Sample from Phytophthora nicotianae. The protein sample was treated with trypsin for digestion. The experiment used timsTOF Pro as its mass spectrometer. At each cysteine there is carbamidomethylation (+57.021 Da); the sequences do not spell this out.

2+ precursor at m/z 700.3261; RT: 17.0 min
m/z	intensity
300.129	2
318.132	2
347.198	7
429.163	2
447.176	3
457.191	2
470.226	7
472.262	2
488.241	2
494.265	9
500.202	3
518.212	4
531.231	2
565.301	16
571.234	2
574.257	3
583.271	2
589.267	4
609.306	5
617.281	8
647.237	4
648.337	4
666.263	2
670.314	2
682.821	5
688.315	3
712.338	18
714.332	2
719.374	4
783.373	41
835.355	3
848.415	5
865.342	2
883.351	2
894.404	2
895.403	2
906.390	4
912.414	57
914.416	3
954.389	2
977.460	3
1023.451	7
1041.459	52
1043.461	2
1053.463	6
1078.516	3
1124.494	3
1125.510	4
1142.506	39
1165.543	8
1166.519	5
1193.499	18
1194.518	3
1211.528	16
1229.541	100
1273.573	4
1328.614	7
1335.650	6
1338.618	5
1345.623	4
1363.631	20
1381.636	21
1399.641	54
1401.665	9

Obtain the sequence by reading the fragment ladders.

Neutral precursor mass: 1398.638 Da, from m/z 700.3261 at charge 2+.

Reading the y ions from the C-terminus, with water plus a proton (19.018) as the start:
y? 347.198: +328.180 = unidentified residues
y? 494.265: +147.067 = F
y? 565.301: +71.036 = A
y? 712.338: +147.037 = M(+15.99)
y? 783.373: +71.035 = A
y? 912.414: +129.041 = E
y? 1041.459: +129.045 = E
y? 1142.506: +101.047 = T
y? 1229.541: +87.035 = S
y? 1328.614: +99.073 = V
Going from the last y ion to the whole peptide (MH+): 71.03 = A

We read the b series from the N-terminus, starting from a proton (1.007):
b? 488.241: +487.234 = unidentified residues
b? 617.281: +129.040 = E
b? 688.315: +71.034 = A
b? 835.355: +147.040 = M(+15.99)
b? 906.390: +71.035 = A
b? 1053.463: +147.073 = F
b? 1124.494: +71.031 = A
Beyond the last b ion, up to the whole peptide (MH+, less water): 257.14 = a gap that fits E + K, or R + T (order open)

Result: AVSTEEAM[Oxidation]AFA<gap 257.14>, incomplete where a mass is shown.

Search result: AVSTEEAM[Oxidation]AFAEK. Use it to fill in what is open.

EK weighs 257.138, for the gap of 257.14.
Its calculated mass is 1398.634 Da, and the precursor gives 1398.638.

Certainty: 99%
Identified fragments: y11 at 1229.54, y8 at 912.41, precursor at 1399.64, y9 at 1041.46, y7 at 783.37, y10 at 1142.51, y6 at 712.34, y11-H2O at 1211.53, y5 at 565.30, y4 at 494.27, y11-CH4SO at 1165.54, b6 at 617.28, y12 at 1328.61, b5-H2O at 470.23, y3 at 347.20, y9-H2O at 1023.45, b10 at 1053.46, y8-CH4SO at 848.42, y7-CH4SO at 719.37, y6-CH4SO at 648.34, b9 at 906.39, b11 at 1124.49, y9-CH4SO at 977.46, int STEE at 447.18, y10-CH4SO at 1078.52, b8 at 835.36, b7 at 688.32, b5 at 488.24, b7-H2O at 670.31, y8-NH3 at 895.40, int STE at 318.13, y8-H2O at 894.40